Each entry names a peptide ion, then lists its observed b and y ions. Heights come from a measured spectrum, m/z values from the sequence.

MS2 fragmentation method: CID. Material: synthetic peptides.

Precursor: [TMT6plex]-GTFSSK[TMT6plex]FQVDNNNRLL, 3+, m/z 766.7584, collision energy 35
Ion at 778.430, int. 100.0 [b10++]
Ion at 743.416, int. 75.0 [y6]
Ion at 671.382, int. 43.0 [b8++]
Ion at 720.916, int. 28.0 [b9++]
Ion at 607.353, int. 17.0 [b7++]
Ion at 533.818, int. 12.0 [b6++]
Ion at 892.473, int. 12.0 [b12++]
Ion at 957.511, int. 12.0 [y8]
Ion at 835.451, int. 10.0 [b11++]
Ion at 858.443, int. 10.0 [y7]
Ion at 949.494, int. 10.0 [b13++]
Ion at 1006.542, int. 8.0 [y15++]
Ion at 709.372, int. 6.0 [b5]
Ion at 956.018, int. 6.0 [y14++]
Ion at 838.968, int. 5.0 [y12++]
Ion at 882.484, int. 5.0 [y13++]
Ion at 1085.570, int. 5.0 [y9]
Ion at 535.308, int. 4.0 [b3]
Ion at 622.340, int. 4.0 [b4]
Ion at 629.373, int. 4.0 [y5]
Ion at 1232.638, int. 4.0 [y10]
Ion at 388.239, int. 3.0 [b2]
Ion at 515.330, int. 3.0 [y4]
Ion at 616.823, int. 3.0 [y10++]
Ion at 287.192, int. 2.0 [b1]
Ion at 795.452, int. 2.0 [y11++]
Ion at 1027.545, int. 2.0 [b14++]
Ion at 1066.630, int. 2.0 [b6]

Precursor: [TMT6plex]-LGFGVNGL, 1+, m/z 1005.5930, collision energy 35
Ion at 817.477, int. 100.0 [b6]
Ion at 703.434, int. 89.0 [b5]
Ion at 604.366, int. 71.0 [b4]
Ion at 874.498, int. 49.0 [b7]
Ion at 547.344, int. 44.0 [b3]
Ion at 400.276, int. 20.0 [b2]
Ion at 343.254, int. 19.0 [b1]
Ion at 663.346, int. 7.0 [y7]
Ion at 606.325, int. 2.0 [y6]
Ion at 459.256, int. 1.0 [y5]

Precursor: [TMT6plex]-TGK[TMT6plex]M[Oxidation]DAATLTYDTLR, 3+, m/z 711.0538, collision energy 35
Ion at 504.278, int. 100.0 [y4]
Ion at 1124.595, int. 85.7 [y10]
Ion at 871.955, int. 57.1 [b12++]
Ion at 389.251, int. 42.8 [y3]
Ion at 872.461, int. 28.6 [y13++]
Ion at 979.021, int. 28.6 [b14++]
Ion at 625.844, int. 14.3 [b8++]
Ion at 682.386, int. 14.3 [b9++]
Ion at 881.473, int. 14.3 [y7]
Ion at 900.972, int. 14.3 [y14++]

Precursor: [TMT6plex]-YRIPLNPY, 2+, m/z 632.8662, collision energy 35
Ion at 986.598, int. 100.0 [b6]
Ion at 493.803, int. 76.0 [b6++]
Ion at 279.134, int. 64.0 [y2]
Ion at 542.329, int. 59.0 [b7++]
Ion at 872.556, int. 29.0 [b5]
Ion at 549.335, int. 20.0 [b2]
Ion at 603.314, int. 16.0 [y5]
Ion at 662.419, int. 12.0 [b3]
Ion at 393.234, int. 10.0 [b1]
Ion at 436.781, int. 10.0 [b5++]
Ion at 716.398, int. 5.0 [y6]
Ion at 380.239, int. 3.0 [b4++]
Ion at 759.471, int. 2.0 [b4]

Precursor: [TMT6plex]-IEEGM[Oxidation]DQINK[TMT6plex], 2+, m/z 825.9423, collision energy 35
Ion at 731.461, int. 100.0 [y4]
Ion at 920.423, int. 69.0 [b6]
Ion at 601.339, int. 34.0 [b3]
Ion at 490.319, int. 28.0 [y2]
Ion at 472.297, int. 21.0 [b2]
Ion at 1050.545, int. 19.0 [y7]
Ion at 376.276, int. 17.0 [y1]
Ion at 343.254, int. 16.0 [b1]
Ion at 1308.630, int. 15.0 [y9]
Ion at 1179.588, int. 14.0 [y8]
Ion at 1161.566, int. 13.0 [b8]
Ion at 603.403, int. 12.0 [y3]
Ion at 1275.609, int. 9.0 [b9]
Ion at 846.488, int. 8.0 [y5]
Ion at 1048.482, int. 7.0 [b7]
Ion at 658.361, int. 5.0 [b4]
Ion at 805.396, int. 3.0 [b5]
Ion at 993.524, int. 3.0 [y6]

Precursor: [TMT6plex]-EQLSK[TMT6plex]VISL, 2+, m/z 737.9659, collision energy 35
Ion at 628.903, int. 100.0 [b7++]
Ion at 572.361, int. 84.0 [b6++]
Ion at 522.826, int. 37.0 [b5++]
Ion at 672.419, int. 27.0 [b8++]
Ion at 558.863, int. 19.0 [y8++]
Ion at 875.576, int. 10.0 [y6]
Ion at 487.271, int. 8.0 [b2]
Ion at 1116.719, int. 8.0 [y8]
Ion at 359.213, int. 7.0 [b1]
Ion at 988.660, int. 7.0 [y7]
Ion at 600.355, int. 6.0 [b3]
Ion at 687.387, int. 4.0 [b4]
Ion at 788.544, int. 3.0 [y5]
Ion at 1044.645, int. 1.0 [b5]
Ion at 1143.714, int. 1.0 [b6]

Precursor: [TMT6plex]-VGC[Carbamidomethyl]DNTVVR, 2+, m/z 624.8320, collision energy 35
Ion at 588.346, int. 100.0 [y5]
Ion at 661.318, int. 93.0 [b4]
Ion at 920.425, int. 38.0 [y8]
Ion at 1074.545, int. 29.0 [b8]
Ion at 975.477, int. 24.0 [b7]
Ion at 329.239, int. 16.0 [b1]
Ion at 876.408, int. 15.0 [b6]
Ion at 546.291, int. 6.0 [b3]
Ion at 775.361, int. 6.0 [b5]
Ion at 386.260, int. 4.0 [b2]
Ion at 474.303, int. 4.0 [y4]
Ion at 703.373, int. 4.0 [y6]
Ion at 373.256, int. 3.0 [y3]
Ion at 863.404, int. 3.0 [y7]
Ion at 274.187, int. 2.0 [y2]
Ion at 175.119, int. 1.0 [y1]

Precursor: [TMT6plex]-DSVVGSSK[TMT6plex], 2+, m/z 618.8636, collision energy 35
Ion at 607.361, int. 100.0 [y4]
Ion at 531.298, int. 88.0 [b3]
Ion at 706.430, int. 73.0 [y5]
Ion at 892.530, int. 54.0 [y7]
Ion at 376.276, int. 41.0 [y1]
Ion at 630.366, int. 37.0 [b4]
Ion at 805.498, int. 36.0 [y6]
Ion at 345.197, int. 35.0 [b1]
Ion at 432.229, int. 35.0 [b2]
Ion at 463.308, int. 22.0 [y2]
Ion at 550.340, int. 18.0 [y3]
Ion at 774.419, int. 18.0 [b6]
Ion at 687.387, int. 14.0 [b5]
Ion at 861.452, int. 13.0 [b7]
Ion at 446.769, int. 6.0 [y7++]
Ion at 304.184, int. 2.0 [y4++]
Ion at 403.253, int. 2.0 [y6++]

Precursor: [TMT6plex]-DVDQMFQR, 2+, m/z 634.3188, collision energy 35
Ion at 559.292, int. 100.0 [b3]
Ion at 709.345, int. 85.0 [y5]
Ion at 818.392, int. 20.0 [b5]
Ion at 965.460, int. 14.0 [b6]
Ion at 345.197, int. 13.0 [b1]
Ion at 923.440, int. 12.0 [y7]
Ion at 1093.519, int. 12.0 [b7]
Ion at 687.351, int. 11.0 [b4]
Ion at 824.372, int. 7.0 [y6]
Ion at 444.266, int. 4.0 [b2]
Ion at 581.286, int. 4.0 [y4]
Ion at 450.246, int. 3.0 [y3]
Ion at 462.224, int. 2.0 [y7++]
Ion at 303.178, int. 1.0 [y2]

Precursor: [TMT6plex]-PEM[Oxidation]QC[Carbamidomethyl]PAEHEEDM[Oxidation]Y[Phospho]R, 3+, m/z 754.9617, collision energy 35
Ion at 727.816, int. 100.0 [b10++]
Ion at 849.850, int. 44.0 [b12++]
Ion at 891.390, int. 33.0 [b5]
Ion at 538.181, int. 28.0 [y7++]
Ion at 663.294, int. 28.0 [b9++]
Ion at 686.747, int. 23.0 [y10++]
Ion at 565.184, int. 22.0 [y3]
Ion at 1188.523, int. 22.0 [b8]
Ion at 792.337, int. 19.0 [b11++]
Ion at 1075.355, int. 18.0 [y7]
Ion at 680.211, int. 15.0 [y4]
Ion at 456.266, int. 13.0 [b2]
Ion at 809.254, int. 12.0 [y5]
Ion at 938.296, int. 12.0 [y6]
Ion at 731.360, int. 10.0 [b4]
Ion at 1059.480, int. 10.0 [b7]
Ion at 603.301, int. 7.0 [b3]
Ion at 904.310, int. 6.0 [y13++]
Ion at 1372.488, int. 6.0 [y10]
Ion at 638.221, int. 5.0 [y9++]
Ion at 923.368, int. 5.0 [b13++]
Ion at 1044.883, int. 5.0 [b14++]
Ion at 602.702, int. 3.0 [y8++]
Ion at 418.149, int. 2.0 [y2]
Ion at 968.831, int. 2.0 [y14++]
Ion at 1204.398, int. 2.0 [y8]
Ion at 1275.435, int. 2.0 [y9]
Ion at 766.763, int. 1.0 [y11++]

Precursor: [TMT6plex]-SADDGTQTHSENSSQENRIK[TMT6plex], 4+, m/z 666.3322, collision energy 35
Ion at 760.897, int. 100.0 [y11++]
Ion at 618.293, int. 77.8 [b4]
Ion at 829.426, int. 77.8 [y12++]
Ion at 682.345, int. 66.7 [y16+++]
Ion at 553.287, int. 55.6 [y12+++]
Ion at 717.381, int. 55.6 [y10++]
Ion at 380.256, int. 44.4 [y4++]
Ion at 503.266, int. 44.4 [b3]
Ion at 645.461, int. 44.4 [y3]
Ion at 615.283, int. 33.3 [b10++]
Ion at 652.860, int. 33.3 [y9++]
Ion at 720.688, int. 33.3 [y17+++]
Ion at 879.950, int. 33.3 [y13++]
Ion at 571.767, int. 22.2 [b9++]
Ion at 586.969, int. 22.2 [y13+++]
Ion at 904.421, int. 22.2 [b7]
Ion at 1005.469, int. 22.2 [b8]
Ion at 376.276, int. 11.1 [y1]
Ion at 388.239, int. 11.1 [b2]
Ion at 489.360, int. 11.1 [y2]
Ion at 595.838, int. 11.1 [y8++]
Ion at 629.655, int. 11.1 [y14+++]
Ion at 776.362, int. 11.1 [b6]
Ion at 943.980, int. 11.1 [y14++]

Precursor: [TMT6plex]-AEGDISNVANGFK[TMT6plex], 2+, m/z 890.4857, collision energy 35
Ion at 602.298, int. 100.0 [b4]
Ion at 1178.673, int. 59.0 [y9]
Ion at 765.446, int. 37.0 [y5]
Ion at 1065.589, int. 33.0 [y8]
Ion at 1015.526, int. 24.0 [b8]
Ion at 580.366, int. 20.0 [y3]
Ion at 694.409, int. 20.0 [y4]
Ion at 715.382, int. 19.0 [b5]
Ion at 1350.721, int. 19.0 [y11]
Ion at 430.250, int. 18.0 [b2]
Ion at 916.457, int. 17.0 [b7]
Ion at 1086.563, int. 17.0 [b9]
Ion at 376.276, int. 15.0 [y1]
Ion at 1200.606, int. 14.0 [b10]
Ion at 864.514, int. 12.0 [y6]
Ion at 978.557, int. 12.0 [y7]
Ion at 1404.696, int. 11.0 [b12]
Ion at 802.414, int. 10.0 [b6]
Ion at 1479.764, int. 10.0 [y12]
Ion at 523.344, int. 7.0 [y2]
Ion at 1257.627, int. 7.0 [b11]
Ion at 301.207, int. 6.0 [b1]
Ion at 487.271, int. 4.0 [b3]
Ion at 1293.700, int. 4.0 [y10]